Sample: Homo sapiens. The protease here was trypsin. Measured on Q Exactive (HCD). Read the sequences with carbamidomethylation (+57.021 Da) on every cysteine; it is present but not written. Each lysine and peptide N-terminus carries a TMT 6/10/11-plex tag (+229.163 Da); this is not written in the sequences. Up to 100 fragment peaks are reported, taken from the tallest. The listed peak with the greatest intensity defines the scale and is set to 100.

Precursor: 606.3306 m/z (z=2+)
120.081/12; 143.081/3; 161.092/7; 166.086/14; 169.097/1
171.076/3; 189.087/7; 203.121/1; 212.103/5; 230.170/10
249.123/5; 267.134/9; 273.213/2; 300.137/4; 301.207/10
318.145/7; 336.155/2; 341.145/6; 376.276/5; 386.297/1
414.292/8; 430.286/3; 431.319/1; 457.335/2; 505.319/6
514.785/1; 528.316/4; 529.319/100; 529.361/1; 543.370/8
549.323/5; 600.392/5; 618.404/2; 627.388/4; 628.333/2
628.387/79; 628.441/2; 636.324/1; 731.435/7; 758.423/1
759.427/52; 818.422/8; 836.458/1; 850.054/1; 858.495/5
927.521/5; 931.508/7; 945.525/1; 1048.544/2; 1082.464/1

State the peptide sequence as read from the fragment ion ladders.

For precursor m/z 606.3306 and charge 2+: neutral mass 1210.647 Da.

Start at 1.007 (a proton) and follow the b series from the N-terminus:
b1 301.207: +300.200 = A with the terminal +229.16
b2 414.292: +113.085 = L/I
b3 529.319: +115.027 = D
b4 628.387: +99.068 = V
b5 759.427: +131.040 = M
b6 858.495: +99.068 = V
b7 945.525: +87.030 = S
Subtracting water and the last b ion from MH+: 248.12 = possibly F + T

These steps get as far as ALDVMVS(248.12 Da), leaving the gaps open. Read L as L or I.

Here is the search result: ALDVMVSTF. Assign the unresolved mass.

Gap 248.12 -> TF (248.116)
Total: 1210.647 Da calculated, 1210.647 Da from the precursor.

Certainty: 0.99
Peak identities:
m/z 166.086: y1
m/z 267.134: y2
m/z 301.207: b1
m/z 414.292: b2
m/z 529.319: b3
m/z 628.387: b4
m/z 759.427: b5
m/z 858.495: b6
m/z 945.525: b7
m/z 249.123: y2-H2O
m/z 336.155: y3-H2O
m/z 927.521: b7-H2O
m/z 273.213: a1
m/z 386.297: a2
m/z 600.392: a4
m/z 731.435: a5
m/z 161.092: int(ST-CO)
m/z 171.076: int(ST-H2O)
m/z 189.087: int(ST)
m/z 120.081: imm. F
m/z 230.170: cleaved tag